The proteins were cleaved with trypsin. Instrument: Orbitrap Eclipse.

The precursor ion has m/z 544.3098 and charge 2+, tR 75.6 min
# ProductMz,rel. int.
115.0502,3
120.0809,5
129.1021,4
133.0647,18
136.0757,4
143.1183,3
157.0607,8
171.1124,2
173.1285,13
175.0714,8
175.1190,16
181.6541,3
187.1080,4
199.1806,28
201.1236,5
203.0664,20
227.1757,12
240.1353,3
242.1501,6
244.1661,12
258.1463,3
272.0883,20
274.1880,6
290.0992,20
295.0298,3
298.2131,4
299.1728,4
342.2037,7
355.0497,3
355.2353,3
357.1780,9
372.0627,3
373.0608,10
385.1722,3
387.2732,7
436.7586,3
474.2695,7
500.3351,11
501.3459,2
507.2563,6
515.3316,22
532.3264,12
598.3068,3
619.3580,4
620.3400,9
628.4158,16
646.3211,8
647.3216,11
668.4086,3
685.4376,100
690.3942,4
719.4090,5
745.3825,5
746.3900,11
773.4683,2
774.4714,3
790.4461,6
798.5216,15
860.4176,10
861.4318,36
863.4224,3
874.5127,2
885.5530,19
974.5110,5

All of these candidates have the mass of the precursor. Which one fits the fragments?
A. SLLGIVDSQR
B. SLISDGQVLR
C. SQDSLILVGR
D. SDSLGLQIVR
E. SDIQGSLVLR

D, i.e. SDSLGLQIVR. Match counts for b and y ions: 2 for A, 4 for B, 2 for C, 10 for D and 4 for E.

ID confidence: 99%
Peak annotations: y1 = 175.1190; y2 = 274.1880; y3 = 387.2732; y4 = 515.3316; y5 = 628.4158; y6 = 685.4376; y7 = 798.5216; y8 = 885.5530; b2 = 203.0664; b3 = 290.0992; y6-17 = 668.4086; b3-18 = 272.0883; b4-18 = 385.1722; a2 = 175.0714; internal-LG-28 = 143.1183; internal-LG = 171.1124; internal-SL-28 = 173.1285; internal-SL = 201.1236; internal-SLG-18 = 240.1353; internal-LQ = 242.1501; internal-SLG = 258.1463; internal-GLQ = 299.1728; internal-LQI = 355.2353
Apparently also in the isolation window: LLDVGDLGER [z=2] - b2 = 227.1757; b3 = 342.2037; y4 = 474.2695; y6 = 646.3211; y7 = 745.3825; y8 = 860.4176